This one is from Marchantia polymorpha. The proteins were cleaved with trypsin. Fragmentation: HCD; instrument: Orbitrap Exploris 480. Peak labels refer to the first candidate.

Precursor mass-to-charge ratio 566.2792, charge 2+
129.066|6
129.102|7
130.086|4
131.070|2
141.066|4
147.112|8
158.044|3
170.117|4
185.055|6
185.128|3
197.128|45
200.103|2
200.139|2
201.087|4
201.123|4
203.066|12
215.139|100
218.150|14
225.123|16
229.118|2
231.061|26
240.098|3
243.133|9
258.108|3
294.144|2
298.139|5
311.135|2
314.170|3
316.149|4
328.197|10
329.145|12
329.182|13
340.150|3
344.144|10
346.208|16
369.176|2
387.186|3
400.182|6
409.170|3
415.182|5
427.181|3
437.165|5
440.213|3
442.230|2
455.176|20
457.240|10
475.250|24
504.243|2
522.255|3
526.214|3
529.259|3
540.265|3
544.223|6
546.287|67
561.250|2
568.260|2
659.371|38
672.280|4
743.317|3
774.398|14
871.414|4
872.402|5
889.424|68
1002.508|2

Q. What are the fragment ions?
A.
  129.102 y1-H2O
  130.086 y1-NH3
  147.112 y1
  185.128 int IA
  200.103 int QA
  200.139 y2-H2O
  201.087 int AE
  201.123 y2-NH3
  203.066 int N[Deamidated]D-CO
  215.139 a2
  218.150 y2
  225.123 b2-H2O
  229.118 int LN[Deamidated]
  231.061 int N[Deamidated]D
  240.098 int EQ-H2O
  243.133 b2
  258.108 int EQ
  311.135 int AEQ-H2O
  314.170 int IAE
  328.197 y3-H2O
  329.145 int AEQ
  329.182 y3-NH3
  340.150 b3-H2O
  344.144 int LN[Deamidated]D
  346.208 y3
  400.182 int AEQA
  415.182 int N[Deamidated]DIA
  442.230 int IAEQ
  455.176 b4-H2O
  457.240 y4-H2O
  475.250 y4
  529.259 y5-NH3
  546.287 y5
  568.260 b5-H2O
  659.371 y6
  774.398 y7
  871.414 y8-H2O
  872.402 y8-NH3
  889.424 y8
  1002.508 y9

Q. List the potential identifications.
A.
- ELN[Deamidated]DIAEQAK - 0.99